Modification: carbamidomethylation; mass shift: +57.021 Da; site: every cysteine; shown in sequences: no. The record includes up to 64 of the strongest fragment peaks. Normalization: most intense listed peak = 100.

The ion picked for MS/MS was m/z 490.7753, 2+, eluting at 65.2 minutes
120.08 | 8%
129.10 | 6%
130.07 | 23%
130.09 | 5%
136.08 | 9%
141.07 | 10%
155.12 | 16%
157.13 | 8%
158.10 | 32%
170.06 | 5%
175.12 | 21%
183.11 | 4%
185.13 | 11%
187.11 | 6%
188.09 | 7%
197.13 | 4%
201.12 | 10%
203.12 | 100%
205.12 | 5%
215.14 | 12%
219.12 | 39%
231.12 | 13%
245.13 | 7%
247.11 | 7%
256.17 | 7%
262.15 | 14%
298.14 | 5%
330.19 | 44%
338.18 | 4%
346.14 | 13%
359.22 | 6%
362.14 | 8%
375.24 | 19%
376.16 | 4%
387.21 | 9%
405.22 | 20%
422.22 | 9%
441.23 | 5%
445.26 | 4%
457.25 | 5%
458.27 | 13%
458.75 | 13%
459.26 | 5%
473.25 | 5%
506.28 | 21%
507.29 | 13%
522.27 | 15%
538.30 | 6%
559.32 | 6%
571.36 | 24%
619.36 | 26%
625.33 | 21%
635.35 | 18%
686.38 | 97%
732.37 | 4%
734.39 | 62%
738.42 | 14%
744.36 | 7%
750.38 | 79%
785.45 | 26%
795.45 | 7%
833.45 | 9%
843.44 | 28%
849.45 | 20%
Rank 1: ELLSTVYR
Est. probability: 90%
Molecular formula: C44H73N11O14
Share of listed intensity explained: 8%
Taxon: Mycobacterium tuberculosis
Precursor neutral mass: 979.536 Da
Residues the ladder does not order: E1-L2, T5-V6
Ions assigned: imm(Y) (136.08) | y1 (175.12) | a2 (215.14) | y2 (338.18) | y4 (538.30) | y5 (625.33) | y6 (738.42)
Probable co-eluting peptide: M(+15.99)VDLMISR (2+), giving b2 (247.11) | y2 (262.15) | b3 (362.14) | y3 (375.24) | y4 (506.28) | y5 (619.36) | y6 (734.39) | y7 (833.45)

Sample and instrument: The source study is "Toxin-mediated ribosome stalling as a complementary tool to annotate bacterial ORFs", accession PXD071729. Sample: Mycobacterium tuberculosis H37Rv. For digestion, trypsin was used. Analysis was carried out on Orbitrap Eclipse.